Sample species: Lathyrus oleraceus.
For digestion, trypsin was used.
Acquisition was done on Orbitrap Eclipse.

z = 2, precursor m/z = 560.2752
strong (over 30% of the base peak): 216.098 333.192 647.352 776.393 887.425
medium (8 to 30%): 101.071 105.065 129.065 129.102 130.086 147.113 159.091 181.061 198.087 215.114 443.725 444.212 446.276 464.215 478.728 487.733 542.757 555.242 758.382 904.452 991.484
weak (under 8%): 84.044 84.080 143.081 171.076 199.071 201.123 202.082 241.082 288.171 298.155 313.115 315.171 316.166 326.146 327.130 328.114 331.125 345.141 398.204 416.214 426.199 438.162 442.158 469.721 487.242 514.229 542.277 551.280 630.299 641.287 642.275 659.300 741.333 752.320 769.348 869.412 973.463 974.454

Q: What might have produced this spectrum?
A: GASQESNIWK - 0.99

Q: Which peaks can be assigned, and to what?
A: {"y1": 147.113, "y2": 333.192, "y3": 446.276, "y5": 647.352, "y6": 776.393, "y7": 904.452, "y8": 991.484, "b2": 129.065, "b3": 216.098, "y1-H2O": 129.102, "y1-NH3": 130.086, "y2-NH3": 316.166, "y5-H2O^2": 315.171, "y6-H2O": 758.382, "y7-NH3": 887.425, "y7-H2O^2": 443.725, "y7-NH3^2": 444.212, "y8-NH3": 974.454, "y8-H2O^2": 487.242, "y8-NH3^2": 487.733, "b3-H2O": 198.087, "b4-H2O": 326.146, "b4-NH3": 327.130, "b8-H2O": 769.348, "a2": 101.071, "int. SN": 202.082, "int. ESN-H2O": 313.115, "int. ESN": 331.125, "int. SQE": 345.141, "E-H2O immonium": 84.044, "K-NH3 immonium": 84.080, "W immonium": 159.091}

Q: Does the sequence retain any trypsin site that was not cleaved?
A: There are none.

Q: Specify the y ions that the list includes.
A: y1, y2, y3, y5, y6, y7 and y8.

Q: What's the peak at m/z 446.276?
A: Identity of m/z 446.276: y3 - the last 3 residues (IWK), charge 1+.